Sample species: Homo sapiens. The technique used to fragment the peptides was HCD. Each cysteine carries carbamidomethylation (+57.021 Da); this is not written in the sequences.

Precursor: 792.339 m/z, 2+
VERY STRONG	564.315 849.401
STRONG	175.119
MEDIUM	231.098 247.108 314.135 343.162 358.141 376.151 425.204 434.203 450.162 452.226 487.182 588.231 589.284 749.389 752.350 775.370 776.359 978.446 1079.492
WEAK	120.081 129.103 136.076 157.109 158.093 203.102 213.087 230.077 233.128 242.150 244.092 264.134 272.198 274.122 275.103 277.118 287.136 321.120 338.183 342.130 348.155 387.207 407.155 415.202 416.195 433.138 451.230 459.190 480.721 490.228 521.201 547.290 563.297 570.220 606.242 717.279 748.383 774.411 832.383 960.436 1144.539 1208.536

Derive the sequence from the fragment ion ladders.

A neutral mass of 1582.663 Da follows from the precursor at m/z 792.339 with charge 2+.

From a start of water plus a proton (19.018), the y ions read from the C-terminal end:
y1 175.119: +156.101 = R
y2 338.183: +163.064 = Y
y3 452.226: +114.043 = N
y4 589.284: +137.058 = H
y5 752.350: +163.066 = Y
y6 849.401: +97.051 = P
y7 978.446: +129.045 = E
y8 1079.492: +101.046 = T
y9 1208.536: +129.044 = E
Last y ion to whole peptide (MH+): 375.13 = an open gap

b ladder from the N-terminus, baseline proton = 1.007:
b 275.103: +274.096 = an open gap
b 376.151: +101.048 = T
b 606.242: +230.091 = a mass that would fit E + T, or M + V

Combined: [274.096 Da]TETEPYHNYR. These steps give only the mass of each gap.

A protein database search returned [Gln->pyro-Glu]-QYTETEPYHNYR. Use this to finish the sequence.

[Gln->pyro-Glu]-QY weighs 274.095, for the gap of 274.096.
Total: 1582.669 Da calculated, 1582.663 Da from the precursor.

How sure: 99%
Assignments: 136.076 -> imm. Y, 157.109 -> y1-H2O, 158.093 -> y1-NH3, 175.119 -> y1, 203.102 -> internal TE-CO, 213.087 -> internal TE-H2O, 231.098 -> internal TE, 247.108 -> a2, 275.103 -> b2, 338.183 -> y2, 348.155 -> a3, 358.141 -> b3-H2O, 376.151 -> b3, 425.204 -> y6^2+, 452.226 -> y3, 480.721 -> y7-H2O^2+, 487.182 -> b4-H2O, 588.231 -> b5-H2O, 589.284 -> y4, 606.242 -> b5, 717.279 -> b6-H2O, 752.350 -> y5, 849.401 -> y6, 960.436 -> y7-H2O, 978.446 -> y7, 1079.492 -> y8, 1208.536 -> y9